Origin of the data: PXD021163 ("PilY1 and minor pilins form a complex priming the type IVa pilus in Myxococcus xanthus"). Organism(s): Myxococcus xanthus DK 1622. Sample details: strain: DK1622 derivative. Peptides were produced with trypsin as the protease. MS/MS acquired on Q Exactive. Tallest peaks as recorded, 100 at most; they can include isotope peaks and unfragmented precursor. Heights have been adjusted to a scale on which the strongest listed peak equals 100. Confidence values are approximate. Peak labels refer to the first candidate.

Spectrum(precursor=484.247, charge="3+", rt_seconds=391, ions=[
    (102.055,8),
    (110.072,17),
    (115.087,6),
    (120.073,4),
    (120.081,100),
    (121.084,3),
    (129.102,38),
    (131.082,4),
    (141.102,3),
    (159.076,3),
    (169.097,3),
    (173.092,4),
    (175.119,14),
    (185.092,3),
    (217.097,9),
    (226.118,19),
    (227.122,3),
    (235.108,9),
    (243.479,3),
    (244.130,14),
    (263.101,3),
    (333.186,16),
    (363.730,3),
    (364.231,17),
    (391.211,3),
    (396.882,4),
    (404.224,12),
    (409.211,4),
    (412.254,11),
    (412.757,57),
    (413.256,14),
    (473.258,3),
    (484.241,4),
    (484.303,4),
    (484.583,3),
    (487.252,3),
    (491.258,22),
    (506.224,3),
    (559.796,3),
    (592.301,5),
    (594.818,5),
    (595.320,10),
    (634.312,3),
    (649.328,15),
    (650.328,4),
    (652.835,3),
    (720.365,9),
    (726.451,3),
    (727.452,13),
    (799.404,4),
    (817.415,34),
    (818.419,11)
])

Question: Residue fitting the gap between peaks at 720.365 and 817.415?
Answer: Difference 97.050, in line with proline (P) (residue mass 97.053).

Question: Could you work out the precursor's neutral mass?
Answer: It comes to 1449.719 Da, via (m/z − 1.00728) × 3.

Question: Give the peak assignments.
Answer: 175.119 y1 +R | 333.186 y3 +SA | 404.224 y4 +A | 491.258 y5 +S | 592.301 y6 +T | 649.328 y7 +G | 720.365 y8 +A | 817.415 y9 +P | 409.211 y9²⁺ | 473.258 y10²⁺ +K | 594.818 y12²⁺ +KD | 396.882 y12³⁺ | 263.101 b2 +FD | 506.224 b4 +KD | 634.312 b5 +K | 799.404 y9-H2O | 235.108 a2 | 131.082 int(GT-CO) | 141.102 int(PA-CO) | 159.076 int(GT) | 169.097 int(PA) | 226.118 int(PAG) | 244.130 int(DK) | 487.252 int(DKDK) | 120.081 immonium F | 121.084 immonium F iso1 | 227.122 int(PAG) iso1 | 650.328 y7 iso1 | 818.419 y9 iso1

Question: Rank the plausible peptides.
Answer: FDKDKPAGTSASAR (secure)